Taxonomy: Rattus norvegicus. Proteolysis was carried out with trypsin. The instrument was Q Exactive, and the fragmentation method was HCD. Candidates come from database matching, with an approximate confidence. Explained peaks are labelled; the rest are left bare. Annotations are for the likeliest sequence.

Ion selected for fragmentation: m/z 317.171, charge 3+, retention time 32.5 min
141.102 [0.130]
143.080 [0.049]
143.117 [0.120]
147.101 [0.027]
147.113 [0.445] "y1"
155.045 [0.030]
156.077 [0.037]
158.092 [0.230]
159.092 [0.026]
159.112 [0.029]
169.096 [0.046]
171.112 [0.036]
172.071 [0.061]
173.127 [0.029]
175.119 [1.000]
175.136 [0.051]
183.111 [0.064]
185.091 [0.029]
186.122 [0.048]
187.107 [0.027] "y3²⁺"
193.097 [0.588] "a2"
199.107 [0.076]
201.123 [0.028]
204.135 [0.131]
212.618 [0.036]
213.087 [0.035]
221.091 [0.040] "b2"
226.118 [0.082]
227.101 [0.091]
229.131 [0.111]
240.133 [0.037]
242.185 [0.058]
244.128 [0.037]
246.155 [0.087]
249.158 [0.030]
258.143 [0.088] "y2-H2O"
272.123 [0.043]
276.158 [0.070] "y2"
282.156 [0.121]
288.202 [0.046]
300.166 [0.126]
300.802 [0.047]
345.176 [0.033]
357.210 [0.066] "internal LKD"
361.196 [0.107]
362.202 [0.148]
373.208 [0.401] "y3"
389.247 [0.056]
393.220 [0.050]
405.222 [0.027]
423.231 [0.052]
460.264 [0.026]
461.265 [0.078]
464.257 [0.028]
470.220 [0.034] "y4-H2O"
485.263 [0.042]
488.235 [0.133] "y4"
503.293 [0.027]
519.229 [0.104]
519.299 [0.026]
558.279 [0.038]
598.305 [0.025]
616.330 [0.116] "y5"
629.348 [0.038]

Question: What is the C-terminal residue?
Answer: Lysine, i.e. K.

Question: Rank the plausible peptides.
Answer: GYLKDPEK
ID confidence: 99%

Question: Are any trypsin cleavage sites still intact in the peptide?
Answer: 1 left uncut: after K4.